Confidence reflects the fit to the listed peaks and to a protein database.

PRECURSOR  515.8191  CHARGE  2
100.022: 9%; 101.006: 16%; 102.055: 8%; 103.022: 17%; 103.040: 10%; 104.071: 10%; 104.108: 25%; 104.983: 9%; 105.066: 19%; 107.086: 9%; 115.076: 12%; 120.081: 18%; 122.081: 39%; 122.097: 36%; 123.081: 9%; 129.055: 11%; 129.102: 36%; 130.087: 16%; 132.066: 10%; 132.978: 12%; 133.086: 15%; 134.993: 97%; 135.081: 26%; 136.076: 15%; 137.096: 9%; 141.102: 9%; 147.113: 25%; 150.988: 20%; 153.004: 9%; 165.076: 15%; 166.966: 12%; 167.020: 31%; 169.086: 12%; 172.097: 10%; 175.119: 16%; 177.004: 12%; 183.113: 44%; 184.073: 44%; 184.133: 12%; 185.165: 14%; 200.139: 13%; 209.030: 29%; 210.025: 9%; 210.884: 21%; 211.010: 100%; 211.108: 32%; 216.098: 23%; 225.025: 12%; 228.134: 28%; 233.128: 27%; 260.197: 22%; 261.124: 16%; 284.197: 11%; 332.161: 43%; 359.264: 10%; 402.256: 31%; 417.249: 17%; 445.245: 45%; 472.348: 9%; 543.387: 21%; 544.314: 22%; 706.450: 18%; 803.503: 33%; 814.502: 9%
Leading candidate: LNPYALVLK
Match confidence: high, 99%
PTMs: none; Formula: C50H83N11O12; Error: +1.3 ppm; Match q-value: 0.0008; Measured neutral mass: 1029.624 Da; Order taken from the database: L1-N2
Assignments:
129.102 → y1-H2O
130.087 → y1-NH3
136.076 → immonium Y
147.113 → y1
200.139 → a2
211.108 → b2-NH3
228.134 → b2
260.197 → y2
359.264 → y3
402.256 → y7²⁺
472.348 → y4
543.387 → y5
706.450 → y6
803.503 → y7

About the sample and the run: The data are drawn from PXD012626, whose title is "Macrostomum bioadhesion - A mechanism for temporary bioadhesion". The analysed material came from Macrostomum lignano. Conditions of this sample: strain: DV1. Protease for the digest: trypsin. Peptides were fragmented with HCD and the spectra were recorded on Q Exactive.